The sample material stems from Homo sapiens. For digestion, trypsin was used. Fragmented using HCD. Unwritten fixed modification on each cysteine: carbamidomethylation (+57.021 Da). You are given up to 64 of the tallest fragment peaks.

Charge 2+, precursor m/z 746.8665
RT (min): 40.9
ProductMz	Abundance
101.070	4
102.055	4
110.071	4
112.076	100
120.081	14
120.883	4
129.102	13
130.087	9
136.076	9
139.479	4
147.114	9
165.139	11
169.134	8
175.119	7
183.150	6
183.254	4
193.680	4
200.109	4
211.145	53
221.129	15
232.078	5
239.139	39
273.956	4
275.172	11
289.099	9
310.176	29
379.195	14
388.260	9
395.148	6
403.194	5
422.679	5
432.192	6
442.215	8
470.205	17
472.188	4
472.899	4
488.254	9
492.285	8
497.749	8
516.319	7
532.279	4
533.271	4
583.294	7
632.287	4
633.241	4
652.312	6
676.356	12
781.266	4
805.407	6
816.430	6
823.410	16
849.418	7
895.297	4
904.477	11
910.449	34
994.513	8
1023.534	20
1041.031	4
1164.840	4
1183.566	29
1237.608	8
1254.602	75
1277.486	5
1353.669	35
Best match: [Acetyl]-PVACLSFCQLQK (99%)
Mods: acetylation on the N-terminus
Formula: C65H105N17O19S2
Theoretical neutral mass: 1491.7214 Da
Mass error: -2.0 ppm
Share of listed intensity explained: 72%
Protein's organism: Homo sapiens
Ions assigned: 101.070 = imm(Q) | 112.076 = a1 | 120.081 = imm(F) | 129.102 = y1-H2O | 130.087 = y1-NH3 | 147.114 = y1 | 211.145 = a2 | 221.129 = b2-H2O | 232.078 = internal-AC | 239.139 = b2 | 275.172 = y2 | 289.099 = internal-CQ | 310.176 = b3 | 388.260 = y3 | 432.192 = internal-ACLS | 442.215 = a4 | 470.205 = b4 | 516.319 = y4 | 583.294 = b5 | 652.312 = b6-H2O | 823.410 = y6 | 910.449 = y7 | 1023.534 = y8 | 1183.566 = y9 | 1254.602 = y10 | 1353.669 = y11